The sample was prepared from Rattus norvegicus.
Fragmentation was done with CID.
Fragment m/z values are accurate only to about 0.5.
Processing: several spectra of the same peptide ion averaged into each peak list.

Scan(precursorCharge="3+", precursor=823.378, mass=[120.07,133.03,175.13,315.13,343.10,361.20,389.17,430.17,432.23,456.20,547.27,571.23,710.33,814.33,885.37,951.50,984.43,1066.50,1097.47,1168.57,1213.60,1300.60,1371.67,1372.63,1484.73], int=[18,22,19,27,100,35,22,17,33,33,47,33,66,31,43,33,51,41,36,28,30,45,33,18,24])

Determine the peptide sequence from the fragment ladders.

Since the precursor at m/z 823.378 has charge 3+, its neutral mass is 2467.112 Da.

y series, reading in from the C-terminus, initial value water plus a proton (19.018):
y1 175.13: +156.11 = R
y2 361.20: +186.07 = W
y3 432.23: +71.03 = A
y4 547.27: +115.04 = D
y5 710.33: +163.06 = Y
y7 951.50: +241.17 = possibly K/Q + L/I
y8 1066.50: +115.00 = D
y9 1213.60: +147.10 = F
y10 1300.60: +87.00 = S
y11 1371.67: +71.07 = A
y12 1484.73: +113.06 = L/I
Spacing between the final y ion and MH+: 983.39 = a gap, not read here

Here is the b series, read from the N-terminus and starting from a proton (1.007):
b(n) 343.10: +342.09 = possibly R + W
b(n) 456.20: +113.10 = L/I
b(n) 571.23: +115.03 = D
b(n) 814.33: +243.10 = possibly D + K/Q, or E + N, or G + W, or R + S
b(n) 885.37: +71.04 = A
b(n) 984.43: +99.06 = V
b(n) 1097.47: +113.04 = L/I
b(n) 1168.57: +71.10 = A

What the steps support is <gap 342.09>LD<gap 243.10>AVLASFD<gap 241.17>YDAWR; they leave the rest open. I and L are not distinguished.

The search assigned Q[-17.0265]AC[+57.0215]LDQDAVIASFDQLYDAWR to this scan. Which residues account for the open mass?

Q[-17.0265]AC[+57.0215] weighs 342.100, for the gap of 342.09.
QD weighs 243.086, for the gap of 243.10.
QL weighs 241.143, for the gap of 241.17.
Peptide mass: 2467.111 Da (calculated).

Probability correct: 99%
Peak identities:
immonium F	120.07
y1	175.13
a3	315.13
b3	343.10
y2	361.20
y3	432.23
b4	456.20
y4	547.27
b5	571.23
y5	710.33
b7	814.33
b8	885.37
y7	951.50
b9	984.43
y8	1066.50
b10	1097.47
b11	1168.57
y9	1213.60
y10	1300.60
y11	1371.67
y11 13C	1372.63
y12	1484.73